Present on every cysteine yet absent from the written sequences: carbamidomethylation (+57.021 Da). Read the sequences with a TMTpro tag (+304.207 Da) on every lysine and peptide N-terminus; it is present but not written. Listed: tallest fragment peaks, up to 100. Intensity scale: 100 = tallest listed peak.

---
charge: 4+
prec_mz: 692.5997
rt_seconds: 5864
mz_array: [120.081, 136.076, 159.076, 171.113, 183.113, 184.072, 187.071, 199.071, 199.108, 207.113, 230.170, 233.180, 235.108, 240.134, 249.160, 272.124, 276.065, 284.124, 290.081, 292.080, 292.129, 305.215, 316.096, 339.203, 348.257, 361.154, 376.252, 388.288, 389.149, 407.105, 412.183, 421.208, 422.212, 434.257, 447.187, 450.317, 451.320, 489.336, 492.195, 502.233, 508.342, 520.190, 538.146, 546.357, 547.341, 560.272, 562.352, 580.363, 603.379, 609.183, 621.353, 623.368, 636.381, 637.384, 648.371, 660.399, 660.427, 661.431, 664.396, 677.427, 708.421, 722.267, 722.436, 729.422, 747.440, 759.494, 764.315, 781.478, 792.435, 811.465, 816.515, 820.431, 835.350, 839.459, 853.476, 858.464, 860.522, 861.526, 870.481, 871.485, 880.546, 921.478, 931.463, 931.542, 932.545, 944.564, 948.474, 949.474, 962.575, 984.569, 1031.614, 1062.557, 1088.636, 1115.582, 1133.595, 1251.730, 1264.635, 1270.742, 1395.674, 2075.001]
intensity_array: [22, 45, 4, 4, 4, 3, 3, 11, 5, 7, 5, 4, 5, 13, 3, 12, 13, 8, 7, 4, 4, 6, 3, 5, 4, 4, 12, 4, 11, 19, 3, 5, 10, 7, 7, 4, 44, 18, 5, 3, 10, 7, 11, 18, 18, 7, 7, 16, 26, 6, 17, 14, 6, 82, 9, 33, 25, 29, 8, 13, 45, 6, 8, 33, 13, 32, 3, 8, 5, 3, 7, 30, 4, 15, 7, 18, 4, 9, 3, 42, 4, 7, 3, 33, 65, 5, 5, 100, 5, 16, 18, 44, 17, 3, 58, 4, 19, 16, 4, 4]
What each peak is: 451.320: y1+ +K, 580.363: y2+ +E, 637.384: y3+ +G, 708.421: y4+ +A, 871.485: y5+ +Y, 984.569: y6+ +I, 376.252: b1+ +A, 489.336: b2+ +L, 546.357: b3+ +G, 603.379: b4+ +G, 660.399: b5+ +G, 820.431: b6+ +C, 949.474: b7+ +E, 1062.557: b8+ +L, 1133.595: b9+ +A, 1264.635: b10+ +M, 1395.674: b11+ +M, 562.352: y2-H2O+, 853.476: y5-H2O+, 931.463: b7-H2O+, 1115.582: b9-H2O+, 348.257: a1+, 792.435: a6+, 921.478: a7+, 159.076: internal-GE-CO, 171.113: internal-LG, 187.071: internal-GE, 207.113: internal-YA-CO, 235.108: internal-YA, 276.065: internal-CD, 290.081: internal-CE, 292.080: internal-MC, 292.129: internal-YAG, 389.149: internal-CDI, 407.105: internal-MCD, 502.233: internal-CDII, 520.190: internal-MCDI, 538.146: internal-MMCD, 136.076: Imm-Y, 305.215: cleaved tag
Peptide: ALGGGCELAMMCDIIYAGEK, high
Mods: only the fixed ones | Formula: C106[13C]14H197N25[15N]4O36S4 | Precursor error: -0.5 ppm | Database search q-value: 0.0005 | Protein match: Enoyl-CoA hydratase, mitochondrial (Echs1, P14604) | Species: Rattus norvegicus

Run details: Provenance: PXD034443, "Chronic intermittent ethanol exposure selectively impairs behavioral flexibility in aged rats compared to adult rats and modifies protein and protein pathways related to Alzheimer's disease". The origin of the sample is Rattus norvegicus. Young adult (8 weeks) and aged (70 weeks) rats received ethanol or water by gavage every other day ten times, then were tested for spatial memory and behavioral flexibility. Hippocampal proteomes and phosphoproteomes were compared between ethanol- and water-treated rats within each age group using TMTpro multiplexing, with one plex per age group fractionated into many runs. Experimental condition: material: hippocampus; time: aged (70 weeks old at start); tmt mix: ethanol gavage and water gavage rats; fraction: 4. Proteins were digested with trypsin. Data were collected on Q Exactive HF.